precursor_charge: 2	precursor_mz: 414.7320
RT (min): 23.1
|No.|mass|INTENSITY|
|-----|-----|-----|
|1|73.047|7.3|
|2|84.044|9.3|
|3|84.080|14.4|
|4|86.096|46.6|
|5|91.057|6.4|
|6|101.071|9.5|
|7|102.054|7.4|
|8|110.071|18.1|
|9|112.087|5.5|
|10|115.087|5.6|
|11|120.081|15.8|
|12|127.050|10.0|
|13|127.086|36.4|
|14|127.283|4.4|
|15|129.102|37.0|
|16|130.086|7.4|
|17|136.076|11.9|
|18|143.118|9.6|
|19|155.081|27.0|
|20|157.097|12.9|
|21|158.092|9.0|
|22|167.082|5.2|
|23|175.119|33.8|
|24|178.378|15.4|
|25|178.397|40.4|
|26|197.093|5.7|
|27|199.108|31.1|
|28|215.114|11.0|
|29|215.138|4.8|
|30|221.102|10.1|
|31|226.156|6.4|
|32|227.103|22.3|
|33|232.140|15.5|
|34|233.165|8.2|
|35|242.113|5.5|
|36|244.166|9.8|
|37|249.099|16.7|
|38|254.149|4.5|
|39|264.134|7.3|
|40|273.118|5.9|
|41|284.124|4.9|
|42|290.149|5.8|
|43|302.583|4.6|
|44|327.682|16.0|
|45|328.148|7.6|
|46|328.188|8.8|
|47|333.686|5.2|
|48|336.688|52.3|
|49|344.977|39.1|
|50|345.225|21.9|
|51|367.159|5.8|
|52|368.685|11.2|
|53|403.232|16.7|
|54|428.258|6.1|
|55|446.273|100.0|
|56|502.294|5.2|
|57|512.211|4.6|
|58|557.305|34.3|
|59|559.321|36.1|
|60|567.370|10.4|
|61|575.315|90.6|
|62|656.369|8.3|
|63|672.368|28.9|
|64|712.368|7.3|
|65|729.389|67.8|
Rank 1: VGPETLGR (high)
PTMs: none
Molecular formula: C35H61N11O12
Precursor mass error: -0.8 ppm
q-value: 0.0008
Organism: Homo sapiens
Neutral mass: 827.449 Da
Specificity: one end was not made by the enzyme
Stretches of unproven order: none
Fragment assignments: 84.044 -> immonium E-18 | 86.096 -> immonium L/I | 102.054 -> immonium E | 112.087 -> immonium R-17 | 127.086 -> int(GP-28) | 129.102 -> a2 | 155.081 -> int(GP) | 157.097 -> b2 | 158.092 -> y1-17 | 175.119 -> y1 | 199.108 -> int(PE-28) | 215.114 -> y2-17 | 215.138 -> int(TL) | 226.156 -> a3 | 227.103 -> int(PE) | 232.140 -> y2 | 254.149 -> b3 | 284.124 -> int(GPE) | 327.682 -> y6-18^2 | 328.148 -> int(PET) | 336.688 -> y6^2 | 345.225 -> y3 | 428.258 -> y4-18 | 446.273 -> y4 | 557.305 -> y5-18 | 575.315 -> y5 | 672.368 -> y6 | 712.368 -> y7-17 | 729.389 -> y7

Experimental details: The sample was taken from Homo sapiens. Facial skin collected by microdermabrasion-like sampling; bead-vortex lysis, RapiGest extraction, reduction, alkylation, trypsin digestion, desalting; nanoLC-MS/MS data-dependent acquisition on Orbitrap Fusion Lumos, label-free XIC quantitation in PatternLab V. Recorded for this sample: material: facial skin (microdermabrasion sample). Digestion enzyme: trypsin. Acquired on Orbitrap Fusion Lumos with HCD.